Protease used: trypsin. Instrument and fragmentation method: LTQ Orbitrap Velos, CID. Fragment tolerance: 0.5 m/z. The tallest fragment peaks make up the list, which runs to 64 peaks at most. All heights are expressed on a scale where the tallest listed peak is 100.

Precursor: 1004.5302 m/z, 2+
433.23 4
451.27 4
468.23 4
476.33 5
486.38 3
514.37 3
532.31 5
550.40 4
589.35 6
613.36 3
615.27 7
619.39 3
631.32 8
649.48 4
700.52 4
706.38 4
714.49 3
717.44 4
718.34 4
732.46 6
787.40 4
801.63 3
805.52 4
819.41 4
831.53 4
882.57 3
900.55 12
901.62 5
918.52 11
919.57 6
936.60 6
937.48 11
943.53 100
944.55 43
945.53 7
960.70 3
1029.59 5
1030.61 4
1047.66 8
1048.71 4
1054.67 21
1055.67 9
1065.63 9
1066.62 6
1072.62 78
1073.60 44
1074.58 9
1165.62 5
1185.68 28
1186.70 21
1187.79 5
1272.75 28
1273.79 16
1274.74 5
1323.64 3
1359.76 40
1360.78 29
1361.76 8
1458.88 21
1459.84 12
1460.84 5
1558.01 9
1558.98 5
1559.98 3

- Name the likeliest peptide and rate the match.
  YSTVVVSSIEPEQIDLTK, probability 99%

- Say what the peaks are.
  476.33 → y4
589.35 → y5 +I
717.44 → y6 +Q
943.53 → y8 +PE
1072.62 → y9 +E
1185.68 → y10 +I
1272.75 → y11 +S
1359.76 → y12 +S
1458.88 → y13 +V
1558.01 → y14 +V
451.27 → b4
550.40 → b5 +V
649.48 → b6 +V
936.60 → b9 +SSI
1065.63 → b10 +E
700.52 → y6-NH3
1054.67 → y9-H2O
433.23 → b4-H2O
532.31 → b5-H2O
631.32 → b6-H2O
718.34 → b7-H2O
805.52 → b8-H2O
918.52 → b9-H2O
1047.66 → b10-H2O
919.57 → b9-H2O isotope
944.55 → y8 isotope
1048.71 → b10-H2O isotope
1055.67 → y9-H2O isotope
1066.62 → b10 isotope
1073.60 → y9 isotope
1186.70 → y10 isotope
1273.79 → y11 isotope
1360.78 → y12 isotope
1459.84 → y13 isotope
1558.98 → y14 isotope

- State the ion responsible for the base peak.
  The identity of the m/z 943.53 peak is y8: the last 8 residues (PEQIDLTK), charge 1+.

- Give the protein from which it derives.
  RAP domain-containing protein (mhp067, Q601Y4, Mesomycoplasma hyopneumoniae), residues 1206 to 1223.